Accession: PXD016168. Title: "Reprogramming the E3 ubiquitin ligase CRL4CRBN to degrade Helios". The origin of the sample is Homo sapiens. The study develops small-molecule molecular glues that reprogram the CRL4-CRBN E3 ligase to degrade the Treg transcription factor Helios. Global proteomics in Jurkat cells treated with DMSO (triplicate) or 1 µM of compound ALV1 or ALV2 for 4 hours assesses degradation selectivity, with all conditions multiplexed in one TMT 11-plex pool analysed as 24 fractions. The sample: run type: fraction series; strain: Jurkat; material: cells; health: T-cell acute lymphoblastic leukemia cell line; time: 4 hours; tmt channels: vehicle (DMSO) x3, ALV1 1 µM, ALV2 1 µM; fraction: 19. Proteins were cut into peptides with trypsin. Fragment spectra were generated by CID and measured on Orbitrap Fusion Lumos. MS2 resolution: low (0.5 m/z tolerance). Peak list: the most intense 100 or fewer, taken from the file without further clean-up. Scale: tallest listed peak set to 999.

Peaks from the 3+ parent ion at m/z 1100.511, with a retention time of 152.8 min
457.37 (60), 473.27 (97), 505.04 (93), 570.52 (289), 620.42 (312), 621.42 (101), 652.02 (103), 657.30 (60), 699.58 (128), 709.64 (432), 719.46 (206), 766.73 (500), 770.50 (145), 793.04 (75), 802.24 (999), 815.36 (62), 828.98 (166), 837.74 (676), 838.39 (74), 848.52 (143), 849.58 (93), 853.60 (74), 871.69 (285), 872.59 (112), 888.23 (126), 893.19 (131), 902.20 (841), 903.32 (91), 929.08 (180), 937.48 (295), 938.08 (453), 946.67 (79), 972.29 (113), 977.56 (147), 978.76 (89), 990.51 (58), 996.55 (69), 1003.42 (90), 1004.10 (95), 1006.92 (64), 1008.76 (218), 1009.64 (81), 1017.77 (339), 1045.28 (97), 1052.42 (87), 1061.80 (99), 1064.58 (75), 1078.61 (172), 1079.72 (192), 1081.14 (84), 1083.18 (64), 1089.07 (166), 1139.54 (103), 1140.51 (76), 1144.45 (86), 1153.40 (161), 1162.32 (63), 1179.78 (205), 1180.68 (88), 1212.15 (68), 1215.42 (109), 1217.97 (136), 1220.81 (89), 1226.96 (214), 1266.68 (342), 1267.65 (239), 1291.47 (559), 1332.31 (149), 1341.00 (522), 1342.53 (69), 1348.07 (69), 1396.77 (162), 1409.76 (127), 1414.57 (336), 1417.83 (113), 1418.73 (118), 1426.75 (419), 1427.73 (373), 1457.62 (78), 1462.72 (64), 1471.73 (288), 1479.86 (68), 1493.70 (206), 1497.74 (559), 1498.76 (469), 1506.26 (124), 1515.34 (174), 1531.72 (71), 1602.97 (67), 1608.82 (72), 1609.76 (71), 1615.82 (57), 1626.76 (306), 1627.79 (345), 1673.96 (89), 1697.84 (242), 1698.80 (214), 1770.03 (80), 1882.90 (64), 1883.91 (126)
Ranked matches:
* [TMT6plex]-NIIEATHMYDNAAEAC[Carbamidomethyl]STTEEVFNSPR - 0.99
PTMs: a TMT 6/10/11-plex tag on the N-terminus and carbamidomethylation on C16; Formula: C136[13C]4H216N37[15N]O50S2; Theoretical neutral mass: 3298.5073 Da; Matched intensity: 71%; Cleavages seen: 22 of 26; From protein: Rho GTPase-activating protein 35 (ARHGAP35, Q9NRY4); Protein's organism: Homo sapiens; Measured neutral mass: 3298.511 Da; Residues whose order the peaks leave open: N1-I2, N24-R27
Interpreted peaks: [(473.27, "y4"), (620.42, "y5"), (719.46, "y6"), (848.52, "y7"), (977.56, "y8"), (1078.61, "y9"), (1179.78, "y10"), (1266.68, "y11"), (1426.75, "y12"), (1497.74, "y13"), (1626.76, "y14"), (1697.84, "y15"), (1882.90, "y17"), (1081.14, "y19++"), (1215.42, "y21++"), (457.37, "b2"), (570.52, "b3"), (699.58, "b4"), (770.50, "b5"), (871.69, "b6"), (505.04, "b7++"), (652.02, "b9++"), (1417.83, "b10"), (709.64, "b10++"), (1531.72, "b11"), (766.73, "b11++"), (1602.97, "b12"), (802.24, "b12++"), (1673.96, "b13"), (837.74, "b13++"), (902.20, "b14++"), (937.48, "b15++"), (1017.77, "b16++"), (1162.32, "b19++"), (1226.96, "b20++"), (1291.47, "b21++"), (1341.00, "b22++"), (1414.57, "b23++"), (1409.76, "y12-NH3"), (1608.82, "y14-H2O"), (853.60, "b6-H2O"), (893.19, "b14-H2O++"), (1008.76, "b7 or b16-H2O++"), (621.42, "y5 iso1"), (872.59, "b6 iso1"), (1180.68, "y10 iso1"), (1267.65, "y11 iso1"), (1418.73, "b10 iso1"), (1427.73, "y12 iso1"), (1498.76, "y13 iso1"), (1627.79, "y14 iso1"), (1698.80, "y15 iso1")]